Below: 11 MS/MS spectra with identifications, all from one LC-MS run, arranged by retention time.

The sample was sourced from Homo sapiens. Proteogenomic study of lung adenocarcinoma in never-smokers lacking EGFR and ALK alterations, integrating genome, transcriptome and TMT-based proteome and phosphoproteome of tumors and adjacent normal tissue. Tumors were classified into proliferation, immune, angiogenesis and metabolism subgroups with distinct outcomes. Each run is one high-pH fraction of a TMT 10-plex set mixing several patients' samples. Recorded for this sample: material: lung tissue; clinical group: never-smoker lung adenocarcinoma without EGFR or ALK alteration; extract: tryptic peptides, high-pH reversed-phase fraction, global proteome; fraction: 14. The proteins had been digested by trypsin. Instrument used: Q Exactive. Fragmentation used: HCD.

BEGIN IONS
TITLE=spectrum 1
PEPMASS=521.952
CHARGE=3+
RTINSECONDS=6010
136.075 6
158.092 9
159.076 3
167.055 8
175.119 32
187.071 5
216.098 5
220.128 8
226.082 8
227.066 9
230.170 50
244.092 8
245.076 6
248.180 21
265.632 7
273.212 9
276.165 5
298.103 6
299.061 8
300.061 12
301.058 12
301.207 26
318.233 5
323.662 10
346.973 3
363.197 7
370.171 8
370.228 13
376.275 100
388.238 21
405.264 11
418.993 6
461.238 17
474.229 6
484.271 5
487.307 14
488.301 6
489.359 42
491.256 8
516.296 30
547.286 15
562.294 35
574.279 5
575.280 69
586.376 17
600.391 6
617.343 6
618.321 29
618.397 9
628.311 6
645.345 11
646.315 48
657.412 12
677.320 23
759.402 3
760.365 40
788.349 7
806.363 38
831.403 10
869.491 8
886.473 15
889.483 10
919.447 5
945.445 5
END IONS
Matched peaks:
ion	m/z
intact tag	230.170
a1+	273.212
b1+	301.207
b2-H2O+	370.228
y1+	376.275
b2+	388.238
a3+	488.301
y2+	489.359
b3+	516.296
y3-H2O+	600.391
a4+	617.343
y3+	618.397
b4-NH3+	628.311
b4+	645.345
b5+	760.365
b6+	831.403
b7+	945.445
Peptide matches: {"[+229.1629]-ASQEDANEIK[+229.1629] selected as M+1": "very strong, 99%"}
Residues whose order the peaks leave open: none

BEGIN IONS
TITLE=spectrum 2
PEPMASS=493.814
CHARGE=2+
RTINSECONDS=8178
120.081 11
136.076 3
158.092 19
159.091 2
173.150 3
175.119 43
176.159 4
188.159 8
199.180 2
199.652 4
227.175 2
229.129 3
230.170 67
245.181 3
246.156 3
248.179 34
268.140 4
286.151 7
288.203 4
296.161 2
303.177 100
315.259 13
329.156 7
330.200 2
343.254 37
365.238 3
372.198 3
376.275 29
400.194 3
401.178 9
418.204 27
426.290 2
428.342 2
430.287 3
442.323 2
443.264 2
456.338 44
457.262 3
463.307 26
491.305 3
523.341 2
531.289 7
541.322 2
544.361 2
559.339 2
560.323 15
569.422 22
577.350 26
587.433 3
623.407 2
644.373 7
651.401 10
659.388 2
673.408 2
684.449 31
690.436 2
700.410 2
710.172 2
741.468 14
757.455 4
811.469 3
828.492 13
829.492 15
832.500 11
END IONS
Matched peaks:
ion	m/z
y1-NH3+	158.092
y1+	175.119
int. LL-CO	199.180
int. LL	227.175
y2-NH3+	229.129
intact tag	230.170
y2+	246.156
y3-NH3+	286.151
y3+	303.177
a1+	315.259
b1+	343.254
y4-H2O+	400.194
y4-NH3+	401.178
y4+	418.204
a2+	428.342
b2+	456.338
y5+	531.289
b3+	569.422
y6+	644.373
b4+	684.449
b5+	741.468
Peptide matches: {"[+229.1629]-LLLN[+0.9840]GAR": "very strong, 99%"}
Residues whose order the peaks leave open: none

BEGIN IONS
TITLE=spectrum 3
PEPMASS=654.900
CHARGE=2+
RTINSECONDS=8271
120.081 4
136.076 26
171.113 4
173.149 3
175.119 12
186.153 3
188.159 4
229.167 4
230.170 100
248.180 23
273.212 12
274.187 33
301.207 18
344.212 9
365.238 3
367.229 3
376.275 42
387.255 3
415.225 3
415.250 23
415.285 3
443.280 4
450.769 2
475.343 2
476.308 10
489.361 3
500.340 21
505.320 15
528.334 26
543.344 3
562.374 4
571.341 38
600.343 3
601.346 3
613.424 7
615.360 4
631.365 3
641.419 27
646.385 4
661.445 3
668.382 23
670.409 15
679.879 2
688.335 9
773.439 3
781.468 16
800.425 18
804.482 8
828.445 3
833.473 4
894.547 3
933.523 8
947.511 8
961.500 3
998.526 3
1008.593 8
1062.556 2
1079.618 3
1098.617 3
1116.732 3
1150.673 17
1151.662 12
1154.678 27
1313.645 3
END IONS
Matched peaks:
ion	m/z
Imm-Y	136.076
intact tag	230.170
a1+	273.212
b1+	301.207
y1+	376.275
a2+	387.255
b2+	415.250
a3+	500.340
y2+	505.320
b3+	528.334
a4+	613.424
b4+	641.419
parent-NH3++	646.385
y3+	668.382
y4+	781.468
b5+	804.482
y5+	894.547
b6+	933.523
y6+	1008.593
Peptide matches: {"[+229.1629]-ANLLYEK[+229.1629]": "very strong, 99%"}
Cleavage: one end was not made by the enzyme; Residues whose order the peaks leave open: none

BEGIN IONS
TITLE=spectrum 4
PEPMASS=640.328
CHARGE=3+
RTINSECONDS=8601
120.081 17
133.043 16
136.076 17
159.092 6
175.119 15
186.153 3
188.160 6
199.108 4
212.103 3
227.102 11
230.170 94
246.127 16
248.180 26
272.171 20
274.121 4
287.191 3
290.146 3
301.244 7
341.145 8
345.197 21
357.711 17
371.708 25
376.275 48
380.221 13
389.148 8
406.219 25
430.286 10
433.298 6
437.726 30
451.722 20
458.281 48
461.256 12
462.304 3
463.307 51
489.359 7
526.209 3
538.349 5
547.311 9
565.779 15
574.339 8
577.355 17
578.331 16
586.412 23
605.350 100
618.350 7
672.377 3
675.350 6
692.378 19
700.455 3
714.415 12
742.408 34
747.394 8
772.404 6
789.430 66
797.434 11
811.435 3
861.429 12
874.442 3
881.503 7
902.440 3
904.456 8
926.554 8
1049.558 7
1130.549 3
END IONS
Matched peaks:
ion	m/z
Imm-F	120.081
Imm-C(cam)	133.043
int. PN	212.103
intact tag	230.170
int. C[+57.0215]I-CO	246.127
int. C[+57.0215]I	274.121
b1+	345.197
b4++	371.708
y1+	376.275
int. C[+57.0215]ID	389.148
a2+	430.286
b5++	451.722
b2+	458.281
y2+	463.307
int. HC[+57.0215]ID	526.209
b7++	565.779
a3+	577.355
y3+	578.331
b3+	605.350
y4-NH3+	675.350
y4+	692.378
a4+	714.415
b4+	742.408
y5-NH3+	772.404
y5+	789.430
a5+	874.442
b5+	902.440
y6+	904.456
b7+	1130.549
Peptide matches: {"[+229.1629]-DLFHC[+57.0215]IDPNDSK[+229.1629]": "very strong, 99%"}
Cleavage: one end was not made by the enzyme; Residues whose order the peaks leave open: none

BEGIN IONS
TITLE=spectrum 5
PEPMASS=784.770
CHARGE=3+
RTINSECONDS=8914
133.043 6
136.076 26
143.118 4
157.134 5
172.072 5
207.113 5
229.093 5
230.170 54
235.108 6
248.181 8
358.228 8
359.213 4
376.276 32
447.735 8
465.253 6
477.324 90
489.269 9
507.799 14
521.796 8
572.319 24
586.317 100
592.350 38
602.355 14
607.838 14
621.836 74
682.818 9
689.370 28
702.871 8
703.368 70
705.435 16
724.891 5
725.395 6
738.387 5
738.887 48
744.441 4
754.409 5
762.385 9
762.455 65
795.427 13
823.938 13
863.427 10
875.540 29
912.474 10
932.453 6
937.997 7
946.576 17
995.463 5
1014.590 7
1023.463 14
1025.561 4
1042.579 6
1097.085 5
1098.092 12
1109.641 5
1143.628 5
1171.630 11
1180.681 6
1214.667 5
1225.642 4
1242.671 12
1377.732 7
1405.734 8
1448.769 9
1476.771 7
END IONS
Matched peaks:
ion	m/z
Imm-Y	136.076
int. AY-CO	207.113
intact tag	230.170
int. AY	235.108
b2+	358.228
y1+	376.276
b7++	465.253
y2+	477.324
b8++	521.796
b9++	586.317
y3+	592.350
b10++	621.836
b11++	703.368
y4+	705.435
b12++	738.887
y5-H2O+	744.441
b5-NH3+	754.409
y5+	762.455
b13++	795.427
b14++	823.938
y6+	875.540
b7-NH3+	912.474
b16++	937.997
y7+	946.576
a8+	1014.590
b8-NH3+	1025.561
b8+	1042.579
y8+	1109.641
a9+	1143.628
b9+	1171.630
y9+	1180.681
a10+	1214.667
b10-NH3+	1225.642
b10+	1242.671
a11+	1377.732
b11+	1405.734
a12+	1448.769
b12+	1476.771
Peptide matches: {"[+229.1629]-AGREQTGLEAYALGLDTK[+229.1629] selected as M+1": "very strong, 99%"}
Residues whose order the peaks leave open: A1-G2, R3-G7

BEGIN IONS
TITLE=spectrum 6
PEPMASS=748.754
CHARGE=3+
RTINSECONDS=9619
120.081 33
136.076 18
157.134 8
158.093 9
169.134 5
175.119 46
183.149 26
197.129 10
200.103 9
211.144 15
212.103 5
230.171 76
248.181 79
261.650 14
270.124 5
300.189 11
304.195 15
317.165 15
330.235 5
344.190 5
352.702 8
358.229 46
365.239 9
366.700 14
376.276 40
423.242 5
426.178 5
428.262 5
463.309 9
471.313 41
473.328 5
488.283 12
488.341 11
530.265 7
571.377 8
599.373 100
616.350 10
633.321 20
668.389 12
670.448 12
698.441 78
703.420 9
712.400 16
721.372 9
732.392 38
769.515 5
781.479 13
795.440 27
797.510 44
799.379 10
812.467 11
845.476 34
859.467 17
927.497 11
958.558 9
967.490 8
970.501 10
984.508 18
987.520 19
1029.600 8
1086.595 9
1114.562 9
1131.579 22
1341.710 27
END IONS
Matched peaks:
ion	m/z
y1-NH3+	158.093
y1+	175.119
intact tag	230.171
a1+	330.235
b1+	358.229
b3+	633.321
b4-CH4SO+	668.389
b4+	732.392
b5-CH4SO+	781.479
b5+	845.476
y7+	859.467
b6+	958.558
y8-NH3+	970.501
y8+	987.520
b7+	1029.600
y9+	1086.595
Peptide matches: {"[+229.1629]-QM[+15.9949]QVLLAQVQNSEQLLR selected as M+1": "very strong, 99%"}
Residues whose order the peaks leave open: M2-Q3, N11-L16

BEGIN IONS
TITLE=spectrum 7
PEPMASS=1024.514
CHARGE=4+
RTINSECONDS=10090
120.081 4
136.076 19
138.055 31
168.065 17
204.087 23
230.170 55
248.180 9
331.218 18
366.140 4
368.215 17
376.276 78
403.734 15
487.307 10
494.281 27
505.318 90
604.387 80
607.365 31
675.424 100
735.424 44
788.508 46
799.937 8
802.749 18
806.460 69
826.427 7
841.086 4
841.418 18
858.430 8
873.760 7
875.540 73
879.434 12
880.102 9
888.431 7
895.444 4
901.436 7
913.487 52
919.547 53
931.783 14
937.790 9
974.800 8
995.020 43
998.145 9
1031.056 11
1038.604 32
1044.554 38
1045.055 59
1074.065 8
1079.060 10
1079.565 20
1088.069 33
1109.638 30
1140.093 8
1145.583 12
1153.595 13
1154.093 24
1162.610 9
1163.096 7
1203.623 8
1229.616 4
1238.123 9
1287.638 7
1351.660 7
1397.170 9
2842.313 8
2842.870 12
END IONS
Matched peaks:
ion	m/z
Imm-F	120.081
Imm-Y	136.076
intact tag	230.170
b1+	331.218
y1+	376.276
y2-H2O+	487.307
b2+	494.281
y2+	505.318
y3+	604.387
b3+	607.365
y4+	675.424
b4+	735.424
y5+	788.508
b5+	806.460
y6+	875.540
b13++	913.487
b6+	919.547
b14++	995.020
y7+	1038.604
b15++	1044.554
b15++ isotope	1045.055
b16-H2O++	1079.060
b16-NH3++	1079.565
b16++	1088.069
y8+	1109.638
b17++	1153.595
b17++ isotope	1154.093
Peptide matches: {"[+229.1629]-TYLQALPYFDRLDYVSMM[+15.9949]C[+57.0215]NEQAYSLAVEK[+229.1629] selected as M+2": "strong, 90%", "[+229.1629]-TYLQALPYFDRLDYVSM[+15.9949]MC[+57.0215]NEQAYSLAVEK[+229.1629] selected as M+2": "very weak, 5%"}
The fragments leave the site open.
Residues whose order the peaks leave open: P7-D13, M18-Q22

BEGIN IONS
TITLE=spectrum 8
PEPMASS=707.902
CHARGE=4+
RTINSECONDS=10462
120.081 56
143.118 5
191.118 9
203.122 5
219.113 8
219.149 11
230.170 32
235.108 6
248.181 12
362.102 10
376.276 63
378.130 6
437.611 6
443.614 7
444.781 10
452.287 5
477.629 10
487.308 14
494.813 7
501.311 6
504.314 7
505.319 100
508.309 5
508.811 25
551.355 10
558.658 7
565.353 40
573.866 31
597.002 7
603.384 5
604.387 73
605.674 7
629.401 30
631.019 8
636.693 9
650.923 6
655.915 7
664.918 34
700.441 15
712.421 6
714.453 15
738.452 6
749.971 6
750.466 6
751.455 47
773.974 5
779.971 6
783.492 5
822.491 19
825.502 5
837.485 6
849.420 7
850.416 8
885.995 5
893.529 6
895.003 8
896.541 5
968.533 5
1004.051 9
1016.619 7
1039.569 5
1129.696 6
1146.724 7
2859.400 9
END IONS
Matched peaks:
ion	m/z
Imm-F	120.081
int. FA-CO	191.118
int. FA	219.113
intact tag	230.170
int. MDD	362.102
y1+	376.276
int. DDF	378.130
b8+++	443.614
y2-H2O+	487.308
y2+	505.319
b11+++	558.658
b12+++	597.002
y3+	604.387
b7++	629.401
b8-H2O++	655.915
b8++	664.918
b9++	714.453
y4+	751.455
b10++	779.971
y5+	822.491
b11++	837.485
b12-H2O++	885.995
y6+	893.529
b12++	895.003
b13++	968.533
b14++	1004.051
b15++	1039.569
Peptide matches: {"ATK[+229.1629]EQLK[+229.1629]AVMDDFAAFVEK[+229.1629]": "very strong, 99%"}
Residues whose order the peaks leave open: A1-K7

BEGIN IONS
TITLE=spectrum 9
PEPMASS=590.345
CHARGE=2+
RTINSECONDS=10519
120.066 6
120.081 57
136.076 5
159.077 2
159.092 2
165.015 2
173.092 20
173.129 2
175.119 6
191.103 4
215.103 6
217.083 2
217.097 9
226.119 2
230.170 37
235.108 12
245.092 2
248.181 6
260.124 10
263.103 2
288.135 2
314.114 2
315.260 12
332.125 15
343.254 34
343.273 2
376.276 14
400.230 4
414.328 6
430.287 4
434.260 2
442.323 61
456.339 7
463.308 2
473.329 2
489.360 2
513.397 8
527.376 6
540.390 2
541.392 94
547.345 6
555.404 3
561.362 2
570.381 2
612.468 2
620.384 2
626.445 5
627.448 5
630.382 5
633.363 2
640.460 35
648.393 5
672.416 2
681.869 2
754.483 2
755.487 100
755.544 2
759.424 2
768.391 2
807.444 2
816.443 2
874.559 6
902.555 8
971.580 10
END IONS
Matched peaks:
ion	m/z
y1+	120.066
Imm-F	120.081
int. SA	159.077
y2-H2O+	173.092
y2+	191.103
int. VD	215.103
int. FS-H2O	217.097
intact tag	230.170
int. FS	235.108
y3-H2O+	260.124
int. DF	263.103
a1+	315.260
b1+	343.254
a2+	414.328
b2+	442.323
a3+	513.397
b3+	541.392
a4+	612.468
b4+	640.460
b5+	755.487
a6+	874.559
b6+	902.555
b7-H2O+	971.580
Peptide matches: {"[+229.1629]-LVVVDFSAT": "very strong, 99%"}
Cleavage: one end was not made by the enzyme; Residues whose order the peaks leave open: none

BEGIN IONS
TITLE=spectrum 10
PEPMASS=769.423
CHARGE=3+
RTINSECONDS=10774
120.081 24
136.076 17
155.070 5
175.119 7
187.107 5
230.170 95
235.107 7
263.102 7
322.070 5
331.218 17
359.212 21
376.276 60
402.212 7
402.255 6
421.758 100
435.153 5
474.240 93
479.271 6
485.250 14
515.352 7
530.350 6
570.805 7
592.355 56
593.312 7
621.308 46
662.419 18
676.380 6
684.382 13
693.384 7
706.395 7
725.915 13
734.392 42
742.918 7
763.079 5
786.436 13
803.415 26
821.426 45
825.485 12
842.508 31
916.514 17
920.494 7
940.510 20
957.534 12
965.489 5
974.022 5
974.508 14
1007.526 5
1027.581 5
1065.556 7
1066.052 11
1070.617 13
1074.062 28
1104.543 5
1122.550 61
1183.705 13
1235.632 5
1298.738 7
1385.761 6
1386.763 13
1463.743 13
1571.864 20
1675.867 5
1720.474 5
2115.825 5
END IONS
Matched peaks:
ion	m/z
Imm-F	120.081
Imm-Y	136.076
int. SV	187.107
intact tag	230.170
int. DF-CO	235.107
int. DF	263.102
a1+	331.218
b1+	359.212
y1+	376.276
y4++	421.758
b2+	474.240
y5++	479.271
y2-NH3+	515.352
y7++	592.355
a3+	593.312
b3+	621.308
y3-NH3+	662.419
y9-H2O++	684.382
y9++	693.384
a4+	706.395
b4+	734.392
y10++	742.918
parent-H2O+++	763.079
y11++	786.436
b5-H2O+	803.415
b5+	821.426
y4-NH3+	825.485
y4+	842.508
y13++	916.514
b6+	920.494
y5-NH3+	940.510
y5+	957.534
b14++	965.489
y14++	974.022
b7+	1007.526
y6+	1070.617
b8-H2O+	1104.543
b8+	1122.550
y7+	1183.705
b9+	1235.632
y8+	1298.738
y9+	1385.761
y9+ isotope	1386.763
b11+	1463.743
y11+	1571.864
Peptide matches: {"[+229.1629]-EDFLSVSDIIDYFRK[+229.1629] selected as M+1": "very strong, 99%"}
Residues whose order the peaks leave open: Y12-R14

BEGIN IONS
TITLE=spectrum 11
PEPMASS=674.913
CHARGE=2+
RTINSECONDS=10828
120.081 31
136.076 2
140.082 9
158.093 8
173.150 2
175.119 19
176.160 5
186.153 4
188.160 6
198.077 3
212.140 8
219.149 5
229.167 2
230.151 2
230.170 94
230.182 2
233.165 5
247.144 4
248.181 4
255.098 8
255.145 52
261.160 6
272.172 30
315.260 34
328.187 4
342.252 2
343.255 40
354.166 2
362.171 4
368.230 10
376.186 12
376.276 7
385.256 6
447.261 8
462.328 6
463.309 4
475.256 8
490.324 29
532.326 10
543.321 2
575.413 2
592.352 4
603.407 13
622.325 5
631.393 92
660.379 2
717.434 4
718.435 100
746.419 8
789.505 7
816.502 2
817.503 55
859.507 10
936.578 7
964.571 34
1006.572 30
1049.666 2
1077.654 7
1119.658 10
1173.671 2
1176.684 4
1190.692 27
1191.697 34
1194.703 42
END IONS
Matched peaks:
ion	m/z
Imm-F	120.081
y1-NH3+	158.093
y1+	175.119
int. VF-CO	219.149
intact tag	230.170
int. FL-CO	233.165
int. VF	247.144
y2-NH3+	255.145
int. FL	261.160
y2+	272.172
a1+	315.260
int. LDV	328.187
b1+	343.255
int. DVF	362.171
y3-NH3+	368.230
int. FLD	376.186
y3+	385.256
a2+	462.328
int. FLDV	475.256
b2+	490.324
y4+	532.326
a3+	575.413
b3+	603.407
y5+	631.393
b4+	718.435
y6+	746.419
a5+	789.505
b5+	817.503
y7+	859.507
a6+	936.578
b6+	964.571
y8+	1006.572
a7+	1049.666
b7+	1077.654
Peptide matches: {"[+229.1629]-IFLDVFLPR": "very strong, 99%"}
Cleavage: one end was not made by the enzyme; Residues whose order the peaks leave open: none